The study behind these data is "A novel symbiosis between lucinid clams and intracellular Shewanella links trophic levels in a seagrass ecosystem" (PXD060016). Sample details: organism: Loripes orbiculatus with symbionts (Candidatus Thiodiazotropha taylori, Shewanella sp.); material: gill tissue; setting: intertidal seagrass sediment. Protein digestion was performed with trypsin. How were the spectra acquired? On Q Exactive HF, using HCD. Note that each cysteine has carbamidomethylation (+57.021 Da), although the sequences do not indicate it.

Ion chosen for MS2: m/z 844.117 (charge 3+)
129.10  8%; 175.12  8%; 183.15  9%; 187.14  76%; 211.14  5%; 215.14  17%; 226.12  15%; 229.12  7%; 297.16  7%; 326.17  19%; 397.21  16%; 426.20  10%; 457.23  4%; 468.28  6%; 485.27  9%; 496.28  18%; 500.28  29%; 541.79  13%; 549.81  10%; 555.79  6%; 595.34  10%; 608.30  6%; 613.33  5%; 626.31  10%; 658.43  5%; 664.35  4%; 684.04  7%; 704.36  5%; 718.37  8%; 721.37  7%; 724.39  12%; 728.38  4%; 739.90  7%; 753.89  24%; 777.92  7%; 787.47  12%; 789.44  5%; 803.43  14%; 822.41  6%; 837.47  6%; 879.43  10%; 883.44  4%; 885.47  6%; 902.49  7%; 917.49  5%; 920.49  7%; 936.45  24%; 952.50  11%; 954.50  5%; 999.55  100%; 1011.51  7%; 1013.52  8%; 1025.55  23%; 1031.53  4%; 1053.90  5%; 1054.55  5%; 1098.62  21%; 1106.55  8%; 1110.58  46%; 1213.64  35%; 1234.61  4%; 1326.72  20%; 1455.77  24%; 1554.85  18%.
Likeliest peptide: TIVEDNIDILVAGAGLGGTGAAFEAR
Posterior probability: 0.90
Modified residues: none | Monoisotopic mass: 2529.3075 Da | Backbone bonds with an ion: 11 of 25 | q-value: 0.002 | Protein match: Adenylyl-sulfate reductase subunit alpha (aprA, A0A9E4N5I0) | Residues: 5-30 | Observed mass: 2529.329 Da | Order not fixed by the main ion series: T1-I2, V3-I9, L10-A12, G13-A14, G15-L16, A22-A25
Ion assignments: a(2) = 187.14, y(10) = 936.45, b(2) = 215.14, y(9) = 879.43, y(12) = 1106.55, b(9) = 1013.52, y(1) = 175.12, y(5)++ = 297.16, y(7) = 721.37, y(8) = 822.41, y(14) = 1234.61, y(11)-H2O = 1031.53, internal-IVED = 457.23, y(6) = 664.35